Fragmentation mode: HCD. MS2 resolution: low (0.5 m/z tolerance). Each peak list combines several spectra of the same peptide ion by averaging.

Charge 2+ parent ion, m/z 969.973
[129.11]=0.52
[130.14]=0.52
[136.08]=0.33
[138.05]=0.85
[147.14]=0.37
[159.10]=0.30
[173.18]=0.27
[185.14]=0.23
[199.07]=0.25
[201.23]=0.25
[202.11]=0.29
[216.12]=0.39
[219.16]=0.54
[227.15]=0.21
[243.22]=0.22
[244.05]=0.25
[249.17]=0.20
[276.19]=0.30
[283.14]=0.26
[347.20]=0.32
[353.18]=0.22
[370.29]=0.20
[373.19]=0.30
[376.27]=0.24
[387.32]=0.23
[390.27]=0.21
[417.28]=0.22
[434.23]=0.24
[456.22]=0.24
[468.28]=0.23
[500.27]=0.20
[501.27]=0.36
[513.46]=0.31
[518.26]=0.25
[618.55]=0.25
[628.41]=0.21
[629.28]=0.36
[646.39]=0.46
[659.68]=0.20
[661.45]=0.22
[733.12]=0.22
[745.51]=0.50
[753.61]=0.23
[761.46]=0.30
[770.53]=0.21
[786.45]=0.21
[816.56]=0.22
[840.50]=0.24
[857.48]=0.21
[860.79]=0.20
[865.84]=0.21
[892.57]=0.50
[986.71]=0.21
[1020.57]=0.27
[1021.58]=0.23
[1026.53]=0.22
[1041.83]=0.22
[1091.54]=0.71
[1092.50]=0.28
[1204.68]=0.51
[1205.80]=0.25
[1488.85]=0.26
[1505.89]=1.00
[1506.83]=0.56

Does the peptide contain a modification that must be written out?
Affirmative: oxidation on M2.

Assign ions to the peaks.
129.11 = y1-H2O; 147.14 = y1; 201.23 = b2-H2O; 202.11 = b2-NH3; 219.16 = b2; 276.19 = y2; 347.20 = b3; 373.19 = y3-NH3; 390.27 = y3; 417.28 = b4-NH3; 434.23 = b4; 500.27 = y4-H2O; 501.27 = y4-NH3; 518.26 = y4; 628.41 = y5-H2O; 646.39 = y5; 745.51 = y6; 753.61 = y13++; 892.57 = y7; 1020.57 = y8; 1091.54 = y9; 1092.50 = y9 isotope; 1204.68 = y10; 1205.80 = y10 isotope; 1488.85 = y13-NH3; 1505.89 = y13; 1506.83 = y13 isotope

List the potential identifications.
AM(ox)QSPGFLAQFVQQNEK
Estimated probability: 99%
Lower-ranked matches: n/a